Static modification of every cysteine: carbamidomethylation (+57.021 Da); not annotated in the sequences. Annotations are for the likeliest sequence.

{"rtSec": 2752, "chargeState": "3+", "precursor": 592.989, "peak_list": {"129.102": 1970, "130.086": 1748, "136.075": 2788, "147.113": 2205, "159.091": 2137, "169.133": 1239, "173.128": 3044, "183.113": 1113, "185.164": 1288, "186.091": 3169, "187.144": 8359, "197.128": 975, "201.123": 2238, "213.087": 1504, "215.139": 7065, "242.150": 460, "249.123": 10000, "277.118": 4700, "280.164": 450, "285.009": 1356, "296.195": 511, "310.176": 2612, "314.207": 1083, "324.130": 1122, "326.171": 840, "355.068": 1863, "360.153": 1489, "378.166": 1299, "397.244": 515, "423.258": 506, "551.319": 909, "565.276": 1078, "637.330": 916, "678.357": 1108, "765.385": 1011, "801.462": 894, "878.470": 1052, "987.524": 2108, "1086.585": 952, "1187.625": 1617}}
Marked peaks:
147.113 → y1+ +K
310.176 → y2+ +Y
423.258 → y3+ +I
551.319 → y4+ +Q
801.462 → y6+ +HL
987.524 → y8+ +AD
1086.585 → y9+ +V
277.118 → b2+ +FE
378.166 → b3+ +T
129.102 → y1-H2O+
130.086 → y1-NH3+
360.153 → b3-H2O+
249.123 → a2+
173.128 → VT-CO internal
183.113 → VT-H2O internal
187.144 → TL-CO internal
197.128 → TL-H2O internal
201.123 → VT internal
215.139 → TL internal
242.150 → LQ internal
296.195 → TLV-H2O internal
314.207 → TLV internal
324.130 → ADH internal
136.075 → immonium Y
Candidate: FETLVTVADHLQIYK
Confidence: 99%
Cleavages seen: 9 of 14; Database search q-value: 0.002; Source protein: Glutamine synthetase (glnA, A0A3G8M7X7); Order not shown by the fragments: F1-E2, L4-T6, A8-D9, H10-L11

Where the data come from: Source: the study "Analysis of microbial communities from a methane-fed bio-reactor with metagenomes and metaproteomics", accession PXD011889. Conditions of this sample: organism: bioreactor microbial community (Methylocystis, Pseudoxanthomonas, Meiothermus); treatment: methane with selenate as electron acceptor. Protease: trypsin. Instrument: Q Exactive Plus, HCD.